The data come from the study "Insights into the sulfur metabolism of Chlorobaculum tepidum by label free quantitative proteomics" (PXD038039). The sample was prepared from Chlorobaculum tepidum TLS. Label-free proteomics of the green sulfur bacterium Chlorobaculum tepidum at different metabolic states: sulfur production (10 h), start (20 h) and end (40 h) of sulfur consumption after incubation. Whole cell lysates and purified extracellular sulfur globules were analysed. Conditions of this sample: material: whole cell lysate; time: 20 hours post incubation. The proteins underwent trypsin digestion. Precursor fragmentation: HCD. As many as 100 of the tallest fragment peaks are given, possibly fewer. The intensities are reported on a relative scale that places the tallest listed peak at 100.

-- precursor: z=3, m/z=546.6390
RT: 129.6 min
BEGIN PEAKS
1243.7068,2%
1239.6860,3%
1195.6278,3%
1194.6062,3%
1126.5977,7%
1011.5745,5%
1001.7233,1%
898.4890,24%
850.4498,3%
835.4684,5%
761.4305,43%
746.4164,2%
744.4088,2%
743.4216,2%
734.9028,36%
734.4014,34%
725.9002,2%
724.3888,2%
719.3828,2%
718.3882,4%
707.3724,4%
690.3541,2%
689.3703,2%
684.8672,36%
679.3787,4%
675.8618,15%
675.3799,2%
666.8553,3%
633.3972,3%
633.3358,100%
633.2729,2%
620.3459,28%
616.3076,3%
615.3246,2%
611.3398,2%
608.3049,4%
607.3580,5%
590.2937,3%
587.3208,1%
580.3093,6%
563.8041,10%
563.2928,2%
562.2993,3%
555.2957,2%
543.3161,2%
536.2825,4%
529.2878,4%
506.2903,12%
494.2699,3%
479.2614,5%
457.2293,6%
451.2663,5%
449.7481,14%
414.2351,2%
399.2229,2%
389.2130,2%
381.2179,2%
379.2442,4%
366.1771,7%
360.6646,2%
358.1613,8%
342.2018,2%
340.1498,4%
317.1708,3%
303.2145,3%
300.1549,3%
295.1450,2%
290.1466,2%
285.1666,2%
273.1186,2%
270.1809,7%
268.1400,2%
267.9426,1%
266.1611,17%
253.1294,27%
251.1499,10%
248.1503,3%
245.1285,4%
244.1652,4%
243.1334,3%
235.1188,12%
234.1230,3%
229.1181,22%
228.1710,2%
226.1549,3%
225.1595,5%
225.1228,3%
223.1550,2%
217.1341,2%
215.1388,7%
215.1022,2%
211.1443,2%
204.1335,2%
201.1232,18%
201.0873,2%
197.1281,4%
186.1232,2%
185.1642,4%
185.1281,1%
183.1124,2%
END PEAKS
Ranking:
- GLVELDLHKPFVDR, confident
Elemental formula: C75H120N20O21 | Calculated mass: 1636.8937 Da | Mass error: +0.9 ppm | Matched intensity: 75% | From protein: Isoleucine--tRNA ligase (ileS, Q8KFL5) | Location: 518-531 | Taxon: Chlorobaculum tepidum | Order not shown by the fragments: G1-L2, D13-R14
Explained peaks: 201.1232 is int VE-CO; 215.1022 is int VD; 215.1388 is int EL-CO; 217.1341 is int PF-CO; 223.1550 is int LH-CO; 225.1228 is int EL-H2O; 226.1549 is int KP; 229.1181 is int VE; 243.1334 is int EL; 245.1285 is int PF; 251.1499 is int LH; 266.1611 is int HK; 270.1809 is b3; 273.1186 is y2-NH3; 290.1466 is y2; 317.1708 is y5++; 340.1498 is int ELD-H2O; 342.2018 is int LVE; 358.1613 is int ELD; 366.1771 is int DLH; 379.2442 is int LHK; 381.2179 is y6++; 389.2130 is y3; 399.2229 is b4; 449.7481 is y7++; 457.2293 is int VELD; 479.2614 is int LDLH; 494.2699 is int DLHK; 506.2903 is y8++; 536.2825 is y4; 555.2957 is y9-NH3++; 563.8041 is y9++; 611.3398 is y10-H2O++; 615.3246 is y5-H2O; 616.3076 is y5-NH3; 620.3459 is y10++; 633.3358 is y5; 675.8618 is y11-H2O++; 684.8672 is y11++; 734.4014 is y12++; 734.9028 is y12++ iso1; 743.4216 is y6-H2O; 744.4088 is y6-NH3; 761.4305 is y6; 898.4890 is y7; 1011.5745 is y8; 1126.5977 is y9; 1239.6860 is y10